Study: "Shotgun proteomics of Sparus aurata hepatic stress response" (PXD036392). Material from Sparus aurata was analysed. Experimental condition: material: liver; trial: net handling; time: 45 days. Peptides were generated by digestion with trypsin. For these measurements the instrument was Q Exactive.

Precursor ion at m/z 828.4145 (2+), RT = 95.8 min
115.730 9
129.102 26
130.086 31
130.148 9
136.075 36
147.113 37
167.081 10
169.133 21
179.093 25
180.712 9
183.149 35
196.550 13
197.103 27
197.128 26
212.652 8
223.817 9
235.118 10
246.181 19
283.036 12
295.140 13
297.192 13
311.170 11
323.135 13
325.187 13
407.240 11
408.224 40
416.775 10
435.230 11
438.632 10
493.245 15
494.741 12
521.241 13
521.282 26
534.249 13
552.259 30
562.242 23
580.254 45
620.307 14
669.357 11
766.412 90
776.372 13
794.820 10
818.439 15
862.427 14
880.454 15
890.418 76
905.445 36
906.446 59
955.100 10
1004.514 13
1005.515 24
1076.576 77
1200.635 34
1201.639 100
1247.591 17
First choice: C(pyrocam)LVSHPVNPPYYVK, likely, 70%
Measured neutral mass: 1654.814 Da
Fragment matches: 147.113 -> y(1) | 246.181 -> y(2) | 669.357 -> y(5) | 766.412 -> y(6) | 880.454 -> y(7) | 1076.576 -> y(9) | 580.254 -> b(5) | 776.372 -> b(7) | 890.418 -> b(8) | 1247.591 -> b(11) | 129.102 -> y(1)-H2O | 130.086 -> y(1)-NH3 | 562.242 -> b(5)-H2O | 534.249 -> b(10)-NH3^2 | 552.259 -> a(5) | 862.427 -> a(8) | 311.170 -> internal-PVN | 408.224 -> internal-PVNP | 521.241 -> internal-PPYY | 620.307 -> internal-PPYYV | 136.075 -> Imm-Y